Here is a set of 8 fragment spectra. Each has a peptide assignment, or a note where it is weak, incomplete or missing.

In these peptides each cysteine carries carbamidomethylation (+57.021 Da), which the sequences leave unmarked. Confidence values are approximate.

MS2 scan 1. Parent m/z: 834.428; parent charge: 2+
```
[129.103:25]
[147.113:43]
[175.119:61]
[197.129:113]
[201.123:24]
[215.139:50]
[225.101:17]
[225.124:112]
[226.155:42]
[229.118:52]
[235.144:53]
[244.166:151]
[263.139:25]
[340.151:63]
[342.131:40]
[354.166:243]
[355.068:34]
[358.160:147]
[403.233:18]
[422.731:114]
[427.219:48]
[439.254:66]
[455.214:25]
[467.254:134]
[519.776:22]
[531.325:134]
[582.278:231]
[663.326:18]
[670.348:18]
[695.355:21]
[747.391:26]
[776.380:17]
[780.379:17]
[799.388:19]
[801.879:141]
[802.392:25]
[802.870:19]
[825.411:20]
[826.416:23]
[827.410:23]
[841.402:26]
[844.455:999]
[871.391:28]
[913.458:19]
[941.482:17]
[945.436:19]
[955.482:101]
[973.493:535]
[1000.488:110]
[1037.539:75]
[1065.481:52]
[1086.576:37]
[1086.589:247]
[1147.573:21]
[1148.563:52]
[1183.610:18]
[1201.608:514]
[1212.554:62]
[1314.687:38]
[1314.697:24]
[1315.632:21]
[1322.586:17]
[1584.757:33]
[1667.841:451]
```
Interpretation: (pyro)-EIEIDIEPTDKVER
ID confidence: 75%
Peak identities: 844.455 = y7, 973.493 = y8, 1201.608 = y10, 1667.841 = precursor, 354.166 = b3, 582.278 = b5, 358.160 = internal-EID, 467.254 = b4, 531.325 = y4, 422.731 = y7^2, 197.129 = a2, 225.124 = b2, 955.482 = y8-18, 439.254 = a4, 340.151 = internal-EID-18, 175.119 = y1, 229.118 = internal-ID, 1314.687 = y11, 1086.576 = y9, 747.391 = y6, 455.214 = internal-DIEP, 201.123 = internal-ID-28, 695.355 = b6, 825.411 = precursor-18^2, 1183.610 = y10-18, 403.233 = y3

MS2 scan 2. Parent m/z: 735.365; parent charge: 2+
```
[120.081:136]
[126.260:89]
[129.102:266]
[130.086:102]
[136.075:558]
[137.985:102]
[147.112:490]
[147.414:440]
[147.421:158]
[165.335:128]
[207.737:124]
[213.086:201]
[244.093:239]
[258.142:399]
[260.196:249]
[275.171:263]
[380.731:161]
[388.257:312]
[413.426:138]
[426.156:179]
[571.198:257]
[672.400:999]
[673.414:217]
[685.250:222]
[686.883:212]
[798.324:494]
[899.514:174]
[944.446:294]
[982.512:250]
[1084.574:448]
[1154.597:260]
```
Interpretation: (pyro)-ETENDNIANVLQK
ID confidence: 70%
Peak identities: 672.400 = y6, 798.324 = b7, 147.112 = y1, 258.142 = y2-17, 388.257 = y3, 129.102 = y1-18, 275.171 = y2, 571.198 = b5, 244.093 = internal-EN, 685.250 = b6, 213.086 = b2, 899.514 = y8, 130.086 = y1-17

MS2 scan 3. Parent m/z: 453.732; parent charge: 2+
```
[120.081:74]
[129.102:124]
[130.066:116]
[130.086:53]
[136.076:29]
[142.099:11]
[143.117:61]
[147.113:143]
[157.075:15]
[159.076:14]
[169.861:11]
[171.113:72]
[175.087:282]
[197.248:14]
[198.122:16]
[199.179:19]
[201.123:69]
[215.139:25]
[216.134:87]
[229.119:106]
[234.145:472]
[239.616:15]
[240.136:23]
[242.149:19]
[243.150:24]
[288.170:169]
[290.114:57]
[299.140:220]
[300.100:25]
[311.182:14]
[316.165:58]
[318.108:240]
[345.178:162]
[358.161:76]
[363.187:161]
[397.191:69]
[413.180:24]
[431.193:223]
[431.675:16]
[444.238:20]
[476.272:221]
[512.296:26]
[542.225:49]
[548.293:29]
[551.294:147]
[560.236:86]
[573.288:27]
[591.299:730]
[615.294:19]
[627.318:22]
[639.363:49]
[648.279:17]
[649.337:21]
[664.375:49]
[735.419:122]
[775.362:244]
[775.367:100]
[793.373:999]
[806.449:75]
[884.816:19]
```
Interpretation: IW(ox)DLESK
ID confidence: 90%
PTMs: oxidation on W2 | Protein's organism: Spodoptera frugiperda
Peak identities: 793.373 = y6, 591.299 = y5, 234.145 = y2, 775.362 = y6-18, 318.108 = internal-W(ox)D, 431.193 = b3, 476.272 = y4, 288.170 = a2, 345.178 = y3-18, 363.187 = y3, 147.113 = y1, 129.102 = y1-18, 229.119 = internal-DL, 216.134 = y2-18, 560.236 = internal-W(ox)DLE, 358.161 = internal-DLE, 397.191 = y6^2, 201.123 = internal-DL-28, 316.165 = b2, 290.114 = internal-W(ox)D-28, 130.086 = y1-17, 573.288 = y5-18, 413.180 = b3-18

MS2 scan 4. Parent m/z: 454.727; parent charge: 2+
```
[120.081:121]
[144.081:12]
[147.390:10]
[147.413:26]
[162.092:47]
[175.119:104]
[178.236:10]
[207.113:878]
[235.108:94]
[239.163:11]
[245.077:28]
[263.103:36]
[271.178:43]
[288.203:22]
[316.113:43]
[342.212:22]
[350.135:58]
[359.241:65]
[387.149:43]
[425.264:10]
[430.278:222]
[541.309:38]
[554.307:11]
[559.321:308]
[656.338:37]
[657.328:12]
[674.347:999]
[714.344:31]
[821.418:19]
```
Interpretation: SFN(deam)EAALR
ID confidence: 99%
PTMs: deamidation on N3
Peak identities: 674.347 = y6, 207.113 = a2, 559.321 = y5, 430.278 = y4, 120.081 = imm. F, 175.119 = y1, 235.108 = b2, 359.241 = y3, 350.135 = b3, 387.149 = internal-N(deam)EAA, 316.113 = internal-N(deam)EA, 271.178 = y2-17, 541.309 = y5-18, 656.338 = y6-18, 263.103 = internal-FN(deam), 245.077 = internal-N(deam)E, 342.212 = y3-17, 288.203 = y2, 821.418 = y7, 657.328 = y6-17

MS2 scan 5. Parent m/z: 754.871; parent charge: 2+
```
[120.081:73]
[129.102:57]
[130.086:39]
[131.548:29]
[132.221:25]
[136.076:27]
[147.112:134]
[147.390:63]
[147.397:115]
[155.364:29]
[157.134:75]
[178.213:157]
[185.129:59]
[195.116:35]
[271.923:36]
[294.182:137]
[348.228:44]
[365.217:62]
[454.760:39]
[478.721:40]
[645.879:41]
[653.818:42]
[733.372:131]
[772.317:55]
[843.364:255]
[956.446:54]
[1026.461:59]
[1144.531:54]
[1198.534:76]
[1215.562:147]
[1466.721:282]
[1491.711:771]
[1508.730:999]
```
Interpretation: (carb)-RQEAEDALSTAFK
ID confidence: 65%
Peak identities: 1508.730 = precursor, 843.364 = b7, 1215.562 = b11, 294.182 = y2, 147.112 = y1, 1198.534 = b11-17, 120.081 = imm. F, 365.217 = y3, 1026.461 = b9-17, 129.102 = y1-18, 772.317 = b6, 1144.531 = b10, 956.446 = b8, 478.721 = b8^2, 130.086 = y1-17

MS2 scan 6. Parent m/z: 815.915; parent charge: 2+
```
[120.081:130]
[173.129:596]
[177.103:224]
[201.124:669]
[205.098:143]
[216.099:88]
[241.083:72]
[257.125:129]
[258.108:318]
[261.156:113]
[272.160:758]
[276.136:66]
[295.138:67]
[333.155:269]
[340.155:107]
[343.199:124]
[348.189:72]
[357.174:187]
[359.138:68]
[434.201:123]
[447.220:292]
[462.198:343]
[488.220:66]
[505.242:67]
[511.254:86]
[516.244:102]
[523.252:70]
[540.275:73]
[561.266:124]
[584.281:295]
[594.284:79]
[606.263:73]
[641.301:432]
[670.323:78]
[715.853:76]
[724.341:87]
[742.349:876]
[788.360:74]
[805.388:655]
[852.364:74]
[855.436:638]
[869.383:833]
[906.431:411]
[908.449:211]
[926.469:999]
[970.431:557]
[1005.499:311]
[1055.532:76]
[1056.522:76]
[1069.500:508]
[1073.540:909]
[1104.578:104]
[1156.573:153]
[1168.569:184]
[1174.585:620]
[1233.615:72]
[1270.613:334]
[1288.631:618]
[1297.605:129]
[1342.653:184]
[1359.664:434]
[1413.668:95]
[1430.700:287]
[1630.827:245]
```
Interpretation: SLAANTFAITGHGENK
ID confidence: 99%
PTMs: none | Cleavage: one end was not made by the enzyme
Peak identities: 926.469 = y9, 1073.540 = y10, 742.349 = y7, 272.160 = b3, 201.124 = b2, 855.436 = y8, 1174.585 = y11, 1288.631 = y12, 173.129 = a2, 1359.664 = y13, 641.301 = y6, 1270.613 = y12-18, 584.281 = y5, 447.220 = y4, 1430.700 = y14, 1630.827 = precursor, 1156.573 = y11-18, 120.081 = imm. F, 257.125 = internal-AAN, 343.199 = b4, 434.201 = internal-ANTF, 261.156 = y2, 1413.668 = y14-17, 216.099 = internal-NT, 724.341 = y7-18, 1055.532 = y10-18, 715.853 = y14^2, 540.275 = b6-18

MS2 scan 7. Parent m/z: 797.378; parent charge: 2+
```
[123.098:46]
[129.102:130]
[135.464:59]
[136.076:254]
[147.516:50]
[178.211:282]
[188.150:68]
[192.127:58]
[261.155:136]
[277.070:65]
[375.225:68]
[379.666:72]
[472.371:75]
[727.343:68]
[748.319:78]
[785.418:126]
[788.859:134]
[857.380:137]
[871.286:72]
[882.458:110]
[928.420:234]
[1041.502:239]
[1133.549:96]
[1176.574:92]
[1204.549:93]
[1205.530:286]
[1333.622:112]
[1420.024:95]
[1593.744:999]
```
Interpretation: not identified

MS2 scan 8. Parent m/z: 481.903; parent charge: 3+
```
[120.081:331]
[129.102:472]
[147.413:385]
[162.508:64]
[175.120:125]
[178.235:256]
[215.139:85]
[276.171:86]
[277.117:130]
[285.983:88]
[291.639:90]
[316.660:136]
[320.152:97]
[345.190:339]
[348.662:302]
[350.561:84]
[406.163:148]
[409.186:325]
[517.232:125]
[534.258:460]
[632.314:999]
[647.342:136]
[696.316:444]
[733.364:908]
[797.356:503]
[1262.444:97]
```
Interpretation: KFEEITGT(-h2o)FSM(ox)R
ID confidence: 85%
PTMs: dehydration on T8 and oxidation on M11
Peak identities: 632.314 = y6-64, 733.364 = y7-64, 797.356 = y7, 534.258 = b4, 696.316 = y6, 345.190 = y3-64, 120.081 = imm. F, 409.186 = y3, 348.662 = y6^2, 406.163 = internal-FEE, 647.342 = b5, 316.660 = y6-64^2, 277.117 = internal-FE, 517.232 = b4-17, 175.120 = y1, 320.152 = y5^2, 276.171 = b2, 215.139 = internal-IT

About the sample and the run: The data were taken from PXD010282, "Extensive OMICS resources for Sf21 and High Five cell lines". The study covers Spodoptera frugiperda and Trichoplusia ni. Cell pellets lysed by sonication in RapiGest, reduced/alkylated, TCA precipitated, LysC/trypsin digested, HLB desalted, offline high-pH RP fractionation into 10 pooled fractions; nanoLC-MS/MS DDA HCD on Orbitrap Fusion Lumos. The sample was digested using trypsin. Processing: isotope clusters collapsed and converted to charge 1; other peaks left as measured.